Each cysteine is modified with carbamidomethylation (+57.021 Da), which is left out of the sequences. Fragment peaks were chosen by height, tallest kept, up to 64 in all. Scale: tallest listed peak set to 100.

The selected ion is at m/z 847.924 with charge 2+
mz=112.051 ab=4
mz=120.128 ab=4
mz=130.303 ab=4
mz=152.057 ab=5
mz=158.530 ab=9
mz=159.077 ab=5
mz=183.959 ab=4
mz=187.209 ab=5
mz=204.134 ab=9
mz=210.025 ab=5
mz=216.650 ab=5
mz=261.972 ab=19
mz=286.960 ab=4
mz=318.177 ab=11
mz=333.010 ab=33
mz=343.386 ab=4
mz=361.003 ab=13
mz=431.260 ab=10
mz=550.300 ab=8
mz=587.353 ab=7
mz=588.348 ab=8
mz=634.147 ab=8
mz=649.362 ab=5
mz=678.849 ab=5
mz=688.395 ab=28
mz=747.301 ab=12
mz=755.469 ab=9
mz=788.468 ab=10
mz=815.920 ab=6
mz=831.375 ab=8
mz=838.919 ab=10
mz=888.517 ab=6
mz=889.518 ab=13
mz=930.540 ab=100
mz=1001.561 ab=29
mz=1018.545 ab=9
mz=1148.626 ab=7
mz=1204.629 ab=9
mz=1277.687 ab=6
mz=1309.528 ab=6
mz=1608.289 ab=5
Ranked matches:
- ATGTSEM(ox)APALVAAFGGK (90%)
Modifications: oxidation on M7
Elemental formula: C73H119N19O25S
Bonds covered: 6 of 17
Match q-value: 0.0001
From protein: PTS system glucose-specific EIICB component (ptsG, P69788)
Residues: 395-412
Species: Escherichia coli
Neutral mass: 1693.833 Da
Identified fragments: [(204.13, "y2"), (550.30, "y6"), (649.36, "y7"), (930.54, "y10"), (1001.56, "y11"), (1148.63, "y12"), (747.30, "b8-H2O"), (815.92, "prec-CH4SO(2+)"), (838.92, "prec-H2O(2+)")]

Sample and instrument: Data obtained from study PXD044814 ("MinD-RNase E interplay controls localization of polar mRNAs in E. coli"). The sample originates from Escherichia coli. Conditions of this sample: strain: chi1488 (minicell-producing); material: minicells (cell poles); extract: anti-GFP pull-down of MS2-GFP-bound RNA, on-bead tryptic digest. The enzyme used for digestion was trypsin. The mass spectrometer used for acquisition was Q Exactive Plus. These are deconvoluted peaks, so an ion of higher charge, the precursor included, can appear at its 1+ m/z.